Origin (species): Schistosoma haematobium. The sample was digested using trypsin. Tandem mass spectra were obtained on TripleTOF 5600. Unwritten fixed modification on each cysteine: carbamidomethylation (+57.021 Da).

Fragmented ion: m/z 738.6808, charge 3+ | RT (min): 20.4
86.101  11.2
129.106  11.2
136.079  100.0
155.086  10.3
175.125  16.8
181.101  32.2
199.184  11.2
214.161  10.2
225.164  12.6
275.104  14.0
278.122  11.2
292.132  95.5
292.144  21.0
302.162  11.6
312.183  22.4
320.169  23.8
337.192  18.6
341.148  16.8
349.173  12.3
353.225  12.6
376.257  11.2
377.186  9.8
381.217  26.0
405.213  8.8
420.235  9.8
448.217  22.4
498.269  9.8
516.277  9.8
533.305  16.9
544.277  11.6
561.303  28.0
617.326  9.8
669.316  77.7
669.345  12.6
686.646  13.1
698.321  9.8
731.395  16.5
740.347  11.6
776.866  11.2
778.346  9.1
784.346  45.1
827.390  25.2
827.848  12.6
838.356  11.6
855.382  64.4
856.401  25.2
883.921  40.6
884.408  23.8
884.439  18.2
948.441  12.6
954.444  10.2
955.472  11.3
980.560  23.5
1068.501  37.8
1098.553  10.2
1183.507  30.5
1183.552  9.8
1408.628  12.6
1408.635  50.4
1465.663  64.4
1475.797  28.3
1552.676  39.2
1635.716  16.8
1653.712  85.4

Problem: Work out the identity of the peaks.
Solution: 312.183: y2+ +HR; 669.316: y5+ +GNW; 784.346: y6+ +D; 855.382: y7+ +A; 954.444: y8+ +V; 1068.501: y9+ +N; 1183.507: y10+ +D; 1408.635: y13+ +PGA; 1465.663: y14+ +G; 1552.676: y15+ +S; 1653.712: y16+ +T; 883.921: y17++ +I; 686.646: y19+++ +YQ; 448.217: b4+; 561.303: b5+ +I; 838.356: y7-NH3+; 1635.716: y16-H2O+; 544.277: b5-NH3+; 533.305: a5+; 405.213: internal YQI; 136.079: Imm-Y

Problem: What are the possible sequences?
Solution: GVYQITSGPGADNVADGNWHR
Assignment confidence: confident, 99%